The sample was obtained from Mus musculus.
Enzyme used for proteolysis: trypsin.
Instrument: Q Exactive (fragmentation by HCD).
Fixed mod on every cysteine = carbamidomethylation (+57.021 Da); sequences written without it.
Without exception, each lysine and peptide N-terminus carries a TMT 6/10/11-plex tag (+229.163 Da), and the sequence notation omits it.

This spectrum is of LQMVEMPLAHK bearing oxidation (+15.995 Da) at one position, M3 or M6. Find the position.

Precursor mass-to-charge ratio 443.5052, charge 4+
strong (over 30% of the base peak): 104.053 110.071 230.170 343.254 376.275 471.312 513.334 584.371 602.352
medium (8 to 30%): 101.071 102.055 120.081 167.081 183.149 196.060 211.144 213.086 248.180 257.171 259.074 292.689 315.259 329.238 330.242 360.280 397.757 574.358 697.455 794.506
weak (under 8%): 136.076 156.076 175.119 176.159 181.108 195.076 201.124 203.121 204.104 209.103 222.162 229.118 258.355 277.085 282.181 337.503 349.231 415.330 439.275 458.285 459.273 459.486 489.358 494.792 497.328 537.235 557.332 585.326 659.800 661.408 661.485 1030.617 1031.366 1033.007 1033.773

The location is M6: LQMVEM[+15.9949]PLAHK. The ions y8 2+ at 585.326 and b3 at 602.352 fit M6 and not M3.

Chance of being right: 99%
Annotation:
imm. Q: 101.07
imm. E: 102.06
imm. M: 104.05
imm. H: 110.07
internal-AH-CO: 181.11
internal-PL-CO: 183.15
internal-VE-CO: 201.12
internal-AH: 209.10
internal-PL: 211.14
internal-VE: 229.12
cleaved tag: 230.17
y2 2+: 257.17
internal-EM[+15.9949]-H2O: 259.07
internal-EM[+15.9949]: 277.09
internal-PLA: 282.18
y3 2+: 292.69
a1: 315.26
b1: 343.25
y4 2+: 349.23
y1: 376.28
y5 2+: 397.76
b2: 471.31
y2: 513.33
a3: 574.36
y3: 584.37
y8 2+: 585.33
b3: 602.35
y4: 697.46
y5: 794.51